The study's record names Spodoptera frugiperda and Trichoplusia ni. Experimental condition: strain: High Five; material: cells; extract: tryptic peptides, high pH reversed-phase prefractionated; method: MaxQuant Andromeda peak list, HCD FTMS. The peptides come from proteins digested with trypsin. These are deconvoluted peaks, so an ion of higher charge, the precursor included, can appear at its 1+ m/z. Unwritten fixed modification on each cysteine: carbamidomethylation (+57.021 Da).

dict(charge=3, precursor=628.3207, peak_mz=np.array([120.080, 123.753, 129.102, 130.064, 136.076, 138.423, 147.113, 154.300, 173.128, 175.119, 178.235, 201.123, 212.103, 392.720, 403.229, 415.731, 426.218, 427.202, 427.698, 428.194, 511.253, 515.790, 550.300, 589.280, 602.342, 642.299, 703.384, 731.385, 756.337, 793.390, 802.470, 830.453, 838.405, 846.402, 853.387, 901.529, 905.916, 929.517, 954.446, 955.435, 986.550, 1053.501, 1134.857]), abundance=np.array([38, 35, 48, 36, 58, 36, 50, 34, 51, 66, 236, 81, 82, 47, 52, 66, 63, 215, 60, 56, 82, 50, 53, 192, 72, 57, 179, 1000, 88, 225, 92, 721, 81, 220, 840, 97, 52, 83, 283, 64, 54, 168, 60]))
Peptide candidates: {"LRGFQEVVTPNMYNSK": 0.60, "IRGFQEVVTPNMYNSK": 0.35}
Ion assignments (best match): 120.080 imm F; 129.102 y1-H2O; 136.076 imm Y; 147.113 y1; 173.128 internal VT-CO; 201.123 internal VT; 212.103 internal PN; 415.731 b7^2; 427.202 y7^2; 511.253 y4; 515.790 b9^2; 602.342 b5; 642.299 y5; 731.385 b6; 756.337 y6; 830.453 b7; 853.387 y7; 901.529 a8; 929.517 b8; 954.446 y8; 1053.501 y9